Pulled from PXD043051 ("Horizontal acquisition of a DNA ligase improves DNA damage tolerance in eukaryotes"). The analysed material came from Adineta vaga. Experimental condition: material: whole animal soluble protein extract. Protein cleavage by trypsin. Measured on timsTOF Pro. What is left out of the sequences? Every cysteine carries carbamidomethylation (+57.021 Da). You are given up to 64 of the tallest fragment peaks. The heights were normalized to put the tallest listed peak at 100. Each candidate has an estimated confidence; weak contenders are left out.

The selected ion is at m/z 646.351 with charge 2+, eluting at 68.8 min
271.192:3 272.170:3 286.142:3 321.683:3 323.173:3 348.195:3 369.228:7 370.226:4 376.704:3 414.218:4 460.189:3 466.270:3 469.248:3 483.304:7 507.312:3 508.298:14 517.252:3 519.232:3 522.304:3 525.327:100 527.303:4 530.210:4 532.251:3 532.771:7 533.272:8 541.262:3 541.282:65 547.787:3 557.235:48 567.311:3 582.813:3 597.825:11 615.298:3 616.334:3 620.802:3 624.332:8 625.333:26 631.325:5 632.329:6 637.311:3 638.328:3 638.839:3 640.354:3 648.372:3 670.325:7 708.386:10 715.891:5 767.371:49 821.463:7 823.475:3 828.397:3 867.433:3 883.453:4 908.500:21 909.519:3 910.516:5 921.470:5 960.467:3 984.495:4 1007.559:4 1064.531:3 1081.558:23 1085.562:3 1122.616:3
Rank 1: PLPTGWDPRPR
Conf.: 0.99
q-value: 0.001
Termini: one end was not made by the enzyme
Annotation:
271.192 3 unassigned
272.170 3 y2
286.142 3 unassigned
321.683 3 unassigned
323.173 3 unassigned
348.195 3 unassigned
369.228 7 unassigned
370.226 4 unassigned
376.704 3 unassigned
414.218 4 unassigned
460.189 3 unassigned
466.270 3 b5
469.248 3 unassigned
483.304 7 unassigned
507.312 3 y4-H2O
508.298 14 y4-NH3
517.252 3 unassigned
519.232 3 unassigned
522.304 3 unassigned
525.327 100 y4
527.303 4 unassigned
530.210 4 unassigned
532.251 3 unassigned
532.771 7 y9-NH3++
533.272 8 y9-NH3++ 13C
541.262 3 unassigned
541.282 65 y9++
547.787 3 unassigned
557.235 48 internal-PTGWD
567.311 3 unassigned
582.813 3 unassigned
597.825 11 y10++
615.298 3 unassigned
616.334 3 unassigned
620.802 3 unassigned
624.332 8 unassigned
625.333 26 unassigned
631.325 5 unassigned
632.329 6 unassigned
637.311 3 unassigned
638.328 3 unassigned
638.839 3 unassigned
640.354 3 y5
648.372 3 unassigned
670.325 7 unassigned
708.386 10 unassigned
715.891 5 unassigned
767.371 49 b7
821.463 7 unassigned
823.475 3 unassigned
828.397 3 unassigned
867.433 3 unassigned
883.453 4 y7
908.500 21 unassigned
909.519 3 unassigned
910.516 5 unassigned
921.470 5 unassigned
960.467 3 unassigned
984.495 4 y8
1007.559 4 unassigned
1064.531 3 y9-NH3
1081.558 23 y9
1085.562 3 unassigned
1122.616 3 unassigned